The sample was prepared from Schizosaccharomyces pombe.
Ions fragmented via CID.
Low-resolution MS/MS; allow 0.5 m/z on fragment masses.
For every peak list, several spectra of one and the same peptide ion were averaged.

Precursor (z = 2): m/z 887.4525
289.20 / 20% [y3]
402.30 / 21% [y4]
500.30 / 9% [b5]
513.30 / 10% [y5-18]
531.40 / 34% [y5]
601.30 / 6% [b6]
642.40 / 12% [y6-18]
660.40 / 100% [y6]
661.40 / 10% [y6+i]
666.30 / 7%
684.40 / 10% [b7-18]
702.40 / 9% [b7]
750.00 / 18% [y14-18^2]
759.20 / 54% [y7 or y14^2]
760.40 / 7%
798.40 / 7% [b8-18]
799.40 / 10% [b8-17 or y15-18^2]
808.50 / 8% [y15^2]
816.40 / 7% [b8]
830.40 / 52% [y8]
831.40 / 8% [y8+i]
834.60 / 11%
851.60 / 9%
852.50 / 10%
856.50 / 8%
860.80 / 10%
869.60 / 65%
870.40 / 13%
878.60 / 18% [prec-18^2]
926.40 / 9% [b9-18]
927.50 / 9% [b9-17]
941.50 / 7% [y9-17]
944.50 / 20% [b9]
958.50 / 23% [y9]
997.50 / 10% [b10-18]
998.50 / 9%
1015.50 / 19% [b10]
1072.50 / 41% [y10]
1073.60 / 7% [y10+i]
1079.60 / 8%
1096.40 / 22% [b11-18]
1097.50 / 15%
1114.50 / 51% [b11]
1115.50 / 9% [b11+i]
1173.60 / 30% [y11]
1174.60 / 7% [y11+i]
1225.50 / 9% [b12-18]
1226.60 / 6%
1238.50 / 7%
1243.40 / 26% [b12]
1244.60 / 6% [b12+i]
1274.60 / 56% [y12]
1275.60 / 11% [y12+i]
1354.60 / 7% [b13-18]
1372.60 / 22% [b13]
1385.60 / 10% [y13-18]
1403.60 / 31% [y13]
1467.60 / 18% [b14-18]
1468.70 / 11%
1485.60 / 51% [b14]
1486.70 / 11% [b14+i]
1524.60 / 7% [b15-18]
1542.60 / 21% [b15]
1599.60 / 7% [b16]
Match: SAVIETTNQAVEELGGR
Conf.: high, 99%
Alternative assignments: none
Protein match: Sorbose reductase sou1 (sou1, Q9Y6Z9)
Residues: 72-88
Taxon: Schizosaccharomyces pombe
Residues the ladder does not order: S1-A2, V3-I4